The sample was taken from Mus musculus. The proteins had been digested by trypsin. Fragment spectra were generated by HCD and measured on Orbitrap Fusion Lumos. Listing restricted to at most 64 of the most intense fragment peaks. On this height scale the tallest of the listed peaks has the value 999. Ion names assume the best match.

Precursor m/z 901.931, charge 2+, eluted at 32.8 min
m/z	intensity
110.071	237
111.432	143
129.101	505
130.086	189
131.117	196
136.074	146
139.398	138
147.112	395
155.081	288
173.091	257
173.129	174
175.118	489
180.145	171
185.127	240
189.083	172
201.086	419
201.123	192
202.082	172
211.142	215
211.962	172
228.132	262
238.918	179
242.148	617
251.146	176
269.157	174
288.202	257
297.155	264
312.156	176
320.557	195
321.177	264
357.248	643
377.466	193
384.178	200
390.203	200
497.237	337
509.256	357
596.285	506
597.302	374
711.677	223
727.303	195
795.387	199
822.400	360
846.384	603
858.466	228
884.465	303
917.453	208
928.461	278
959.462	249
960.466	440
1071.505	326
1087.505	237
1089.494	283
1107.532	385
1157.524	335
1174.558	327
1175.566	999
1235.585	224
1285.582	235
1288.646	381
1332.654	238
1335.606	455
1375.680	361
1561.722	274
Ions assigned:
| m/z | ion |
|---|---|
| 147.11 | y1 +K |
| 321.18 | y3 +SS |
| 509.26 | y5 +TS |
| 596.29 | y6 +S |
| 846.38 | y8 +SY |
| 959.46 | y9 +L |
| 1087.51 | y10 +Q |
| 1174.56 | y11 +S |
| 201.09 | b2 +EA |
| 129.10 | y1-H2O |
| 130.09 | y1-NH3 |
| 390.20 | y4-H2O |
| 1157.52 | y11-NH3 |
| 173.09 | a2 |
| 136.07 | immonium Y |
Suggested sequence: EALN[Deamidated]SLSQLSYSTSSSK, probability 0.35 or EALNSLSQ[Deamidated]LSYSTSSSK, probability 0.25 or EALNSLSQLSYSTSSSK with an M+1 precursor, probability 0.15